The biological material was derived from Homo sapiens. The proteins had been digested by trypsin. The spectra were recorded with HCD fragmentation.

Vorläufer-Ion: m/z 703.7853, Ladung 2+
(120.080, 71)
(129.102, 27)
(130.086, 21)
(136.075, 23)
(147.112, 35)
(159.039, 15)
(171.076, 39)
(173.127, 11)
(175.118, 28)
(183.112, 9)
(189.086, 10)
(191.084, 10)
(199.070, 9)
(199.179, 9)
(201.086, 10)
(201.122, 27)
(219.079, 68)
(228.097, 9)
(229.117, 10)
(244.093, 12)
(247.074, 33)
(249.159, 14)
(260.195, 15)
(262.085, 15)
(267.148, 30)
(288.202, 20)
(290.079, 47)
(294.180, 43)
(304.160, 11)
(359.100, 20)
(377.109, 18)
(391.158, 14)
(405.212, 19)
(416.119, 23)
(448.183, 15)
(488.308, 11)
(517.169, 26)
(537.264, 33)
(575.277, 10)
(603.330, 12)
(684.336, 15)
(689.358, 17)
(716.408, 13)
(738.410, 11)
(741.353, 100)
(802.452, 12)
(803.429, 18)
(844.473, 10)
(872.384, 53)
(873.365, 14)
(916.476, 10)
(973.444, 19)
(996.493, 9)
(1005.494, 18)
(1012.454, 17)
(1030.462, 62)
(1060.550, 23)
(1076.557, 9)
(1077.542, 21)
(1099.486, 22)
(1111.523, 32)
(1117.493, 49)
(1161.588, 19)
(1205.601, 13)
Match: (carb)-DMSGTMGFNEFK (prob. 0.99)
Formula: C59H87N15O21S2
Monoisotopic mass: 1405.5642 Da
Precursor error: -5.8 ppm
Explained intensity: 55%
Cleavages seen: 9 of 11
Protein match: Sorcin (SRI, P30626)
Position in protein: 85-96
Order not shown by the fragments: T5-M6, N9-E10
Peak assignments:
imm. F 120.080
y1-18 129.102
y1-17 130.086
y1 147.112
b1 159.039
MS-28 internal 191.084
MS internal 219.079
NE internal 244.093
a2 262.085
b2 290.079
y2 294.180
b3-18 359.100
b3 377.109
FNE internal 391.158
y3-18 405.212
b4-18 416.119
GFNE internal 448.183
b5-18 517.169
y4 537.264
y5 684.336
y6 741.353
y8 973.444
y9-18 1012.454
y9 1030.462
y10-18 1099.486
y10 1117.493